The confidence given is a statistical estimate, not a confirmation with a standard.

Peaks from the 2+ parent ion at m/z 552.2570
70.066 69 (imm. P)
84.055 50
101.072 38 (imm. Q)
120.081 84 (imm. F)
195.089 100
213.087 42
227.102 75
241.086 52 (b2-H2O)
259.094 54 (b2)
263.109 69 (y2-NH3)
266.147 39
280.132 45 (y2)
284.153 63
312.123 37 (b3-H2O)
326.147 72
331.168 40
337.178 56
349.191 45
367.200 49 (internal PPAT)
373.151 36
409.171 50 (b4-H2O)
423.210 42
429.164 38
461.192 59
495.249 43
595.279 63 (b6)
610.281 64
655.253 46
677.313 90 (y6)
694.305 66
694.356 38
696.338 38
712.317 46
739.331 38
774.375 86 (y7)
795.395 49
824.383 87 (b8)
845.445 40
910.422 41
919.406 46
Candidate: EEAPPATQNF
P(correct): 99%
Calculated monoisotopic mass: 1102.4931 Da | Mass error: +5.7 ppm | Share of listed intensity explained: 40% | Bond coverage: 5 of 9 | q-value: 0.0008 | From protein: Serine/threonine-protein phosphatase 2A activator (PTPA, Q15257) | Order taken from the database: P5-A6, T7-Q8, N9-F10

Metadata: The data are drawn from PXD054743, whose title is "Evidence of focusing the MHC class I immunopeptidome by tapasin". The sample was sourced from Homo sapiens. Sample conditions: strain: LCL 721.220; material: B-lymphoblast cell line; genotype: HLA-B*44:02 with tapasin; extract: MHC class I immunoaffinity purified peptides, acid eluted; fraction: 8. Prep note: protease digestion skipped. What were the spectra measured on? TripleTOF 5600.